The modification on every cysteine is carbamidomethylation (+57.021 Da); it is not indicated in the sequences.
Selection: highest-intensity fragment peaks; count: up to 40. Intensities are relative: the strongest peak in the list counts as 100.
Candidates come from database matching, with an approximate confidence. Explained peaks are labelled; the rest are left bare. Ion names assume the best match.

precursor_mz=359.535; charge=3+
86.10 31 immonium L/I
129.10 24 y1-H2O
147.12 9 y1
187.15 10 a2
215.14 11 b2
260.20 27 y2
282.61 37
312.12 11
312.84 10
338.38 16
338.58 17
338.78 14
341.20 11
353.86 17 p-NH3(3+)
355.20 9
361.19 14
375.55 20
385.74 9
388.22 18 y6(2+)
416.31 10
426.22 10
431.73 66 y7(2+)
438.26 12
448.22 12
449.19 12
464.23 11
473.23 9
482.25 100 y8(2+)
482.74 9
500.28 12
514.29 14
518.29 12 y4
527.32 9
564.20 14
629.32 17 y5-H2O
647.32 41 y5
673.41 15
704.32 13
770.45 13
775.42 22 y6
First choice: LTSKEEELK
Estimated confidence: 99%
Modified residues: none; Cleavages seen: 7 of 8; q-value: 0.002; Protein: Kinectin (KTN1, Q86UP2); Organism: Homo sapiens; Precursor neutral mass: 1075.583 Da; Residues whose order the peaks leave open: none

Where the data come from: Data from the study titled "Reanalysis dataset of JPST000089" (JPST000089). The specimen is from Homo sapiens. Experimental condition: strain: TIG-120; material: dermal fibroblast cells. Digestion of the proteins employed trypsin. Mass spectrometer: TripleTOF 5600.